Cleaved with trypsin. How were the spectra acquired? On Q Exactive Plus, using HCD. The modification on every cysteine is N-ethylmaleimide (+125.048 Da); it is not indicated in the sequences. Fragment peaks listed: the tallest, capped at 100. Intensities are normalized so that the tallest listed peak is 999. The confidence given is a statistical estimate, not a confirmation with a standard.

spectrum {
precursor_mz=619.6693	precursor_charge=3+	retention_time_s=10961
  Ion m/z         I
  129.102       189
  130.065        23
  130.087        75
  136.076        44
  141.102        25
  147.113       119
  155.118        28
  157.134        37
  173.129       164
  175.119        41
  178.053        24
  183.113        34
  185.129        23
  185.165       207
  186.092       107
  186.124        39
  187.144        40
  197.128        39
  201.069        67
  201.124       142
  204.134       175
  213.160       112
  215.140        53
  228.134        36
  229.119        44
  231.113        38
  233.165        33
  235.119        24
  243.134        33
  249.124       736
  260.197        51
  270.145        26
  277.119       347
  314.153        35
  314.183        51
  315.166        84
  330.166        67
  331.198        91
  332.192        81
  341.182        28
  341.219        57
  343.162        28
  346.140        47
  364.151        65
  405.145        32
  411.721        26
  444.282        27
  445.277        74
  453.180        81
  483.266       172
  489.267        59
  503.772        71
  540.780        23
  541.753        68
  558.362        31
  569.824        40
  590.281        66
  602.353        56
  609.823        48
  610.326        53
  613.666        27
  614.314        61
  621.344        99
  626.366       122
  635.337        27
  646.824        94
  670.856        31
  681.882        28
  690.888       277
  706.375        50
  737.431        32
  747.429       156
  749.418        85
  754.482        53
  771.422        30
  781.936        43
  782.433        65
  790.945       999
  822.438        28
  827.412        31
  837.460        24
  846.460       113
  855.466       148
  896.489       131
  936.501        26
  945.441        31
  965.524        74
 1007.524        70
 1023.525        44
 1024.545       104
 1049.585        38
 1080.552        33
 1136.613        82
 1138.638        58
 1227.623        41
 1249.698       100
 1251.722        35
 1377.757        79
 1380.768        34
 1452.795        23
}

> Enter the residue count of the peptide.
15 residues in total.

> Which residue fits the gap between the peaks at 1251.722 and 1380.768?
Gap: 129.046 | Match: glutamate (E) | Residue mass: 129.043

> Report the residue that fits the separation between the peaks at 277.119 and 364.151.
Here the gap is 87.032, a match for serine (S) with its residue mass of 87.032.

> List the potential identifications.
FESLELCRPVLLQGK (very strong)

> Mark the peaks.
* 147.11 = y1
* 204.13 = y2
* 332.19 = y3
* 445.28 = y4
* 558.36 = y5
* 754.48 = y7
* 1138.64 = y9
* 569.82 = y9++
* 1251.72 = y10
* 626.37 = y10++
* 1380.77 = y11
* 690.89 = y11++
* 747.43 = y12++
* 790.95 = y13++
* 855.47 = y14++
* 277.12 = b2
* 364.15 = b3
* 129.10 = y1-H2O
* 130.09 = y1-NH3
* 186.12 = y2-H2O
* 314.18 = y3-H2O
* 315.17 = y3-NH3
* 681.88 = y11-H2O++
* 781.94 = y13-H2O++
* 782.43 = y13-NH3++
* 846.46 = y14-H2O++
* 346.14 = b3-H2O
* 249.12 = a2
* 613.67 = precursor-H2O+++
* 173.13 = internal SL-CO
* 183.11 = internal SL-H2O
* 185.17 = internal VL-CO
* 197.13 = internal PV
* 201.12 = internal SL
* 213.16 = internal VL
* 215.14 = internal LE-CO
* 243.13 = internal LE
* 330.17 = internal ESL

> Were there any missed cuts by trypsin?
There are none.

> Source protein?
Clathrin heavy chain (Chc, P29742), residues 431 to 445.

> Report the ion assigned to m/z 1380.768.
m/z 1380.768 corresponds to y11, i.e. the last 11 residues (ELCRPVLLQGK), charge 1+.

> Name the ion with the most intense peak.
The m/z 790.945 peak is y13++, meaning the last 13 residues (SLELCRPVLLQGK), charge 2+.